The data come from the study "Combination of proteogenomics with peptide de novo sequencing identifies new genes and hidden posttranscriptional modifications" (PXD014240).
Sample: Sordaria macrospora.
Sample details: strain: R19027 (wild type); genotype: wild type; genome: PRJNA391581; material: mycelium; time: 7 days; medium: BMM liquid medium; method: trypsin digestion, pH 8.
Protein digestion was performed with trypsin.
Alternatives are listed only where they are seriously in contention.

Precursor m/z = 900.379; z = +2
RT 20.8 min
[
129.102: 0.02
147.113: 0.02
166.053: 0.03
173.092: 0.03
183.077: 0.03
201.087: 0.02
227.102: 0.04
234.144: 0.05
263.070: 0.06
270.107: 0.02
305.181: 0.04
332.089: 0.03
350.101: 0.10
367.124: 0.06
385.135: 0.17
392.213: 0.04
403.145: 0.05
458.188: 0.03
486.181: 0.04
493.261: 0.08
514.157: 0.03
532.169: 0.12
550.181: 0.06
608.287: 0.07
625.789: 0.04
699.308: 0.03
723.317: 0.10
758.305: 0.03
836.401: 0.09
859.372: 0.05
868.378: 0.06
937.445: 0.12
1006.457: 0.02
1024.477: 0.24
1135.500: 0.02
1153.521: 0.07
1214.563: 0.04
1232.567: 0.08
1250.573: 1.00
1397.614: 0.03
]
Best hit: EASDM(+15.99)PESTLDDTSASK (prob. 99%)
Mods: oxidation on M5 | Share of listed intensity explained: 91% | Bond coverage: 14 of 16 | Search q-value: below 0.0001 | Organism: Sordaria macrospora
Peaks accounted for: y12 at 1250.573 | y10 at 1024.477 | b4-H2O at 385.135 | y9 at 937.445 | b5-H2O at 532.169 | int(SDM(+15.99)) at 350.101 | y7 at 723.317 | y8 at 836.401 | y5 at 493.261 | y12-H2O at 1232.567 | y6 at 608.287 | y11 at 1153.521 | int(DM(+15.99)) at 263.070 | b5 at 550.181 | p-CH4SO(2+) at 868.378 | y2 at 234.144 | b4 at 403.145 | y4 at 392.213 | y12(2+) at 625.789 | int(PE) at 227.102 | b5-CH4SO at 486.181 | y3 at 305.181 | y13 at 1397.614 | int(SDM(+15.99)-H2O) at 332.089 | b2-H2O at 183.077 | a2 at 173.092 | y13(2+) at 699.308 | y1-H2O at 129.102 | b3-H2O at 270.107 | y1 at 147.113 | b2 at 201.087 | y11-H2O at 1135.500